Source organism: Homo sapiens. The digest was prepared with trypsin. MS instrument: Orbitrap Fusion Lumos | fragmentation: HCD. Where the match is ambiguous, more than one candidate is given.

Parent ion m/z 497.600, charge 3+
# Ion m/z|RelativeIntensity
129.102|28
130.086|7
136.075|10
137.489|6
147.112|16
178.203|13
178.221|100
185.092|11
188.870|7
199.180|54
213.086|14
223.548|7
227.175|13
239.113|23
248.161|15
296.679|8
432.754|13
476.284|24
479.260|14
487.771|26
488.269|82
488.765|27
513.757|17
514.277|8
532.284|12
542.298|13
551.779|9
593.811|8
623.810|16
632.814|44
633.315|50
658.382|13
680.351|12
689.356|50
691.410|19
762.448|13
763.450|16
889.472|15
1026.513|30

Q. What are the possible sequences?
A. LLTHHK(gg)DHFTK
Confidence: firm, 99%

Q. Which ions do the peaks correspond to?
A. 147.11 is y1, 248.16 is y2, 532.28 is y4, 1026.51 is y7, 513.76 is y7++, 632.81 is y9++, 689.36 is y10++, 227.18 is b2, 129.10 is y1-H2O, 130.09 is y1-NH3, 514.28 is y4-H2O, 623.81 is y9-H2O++, 680.35 is y10-H2O++, 199.18 is a2, 633.32 is y9++ iso1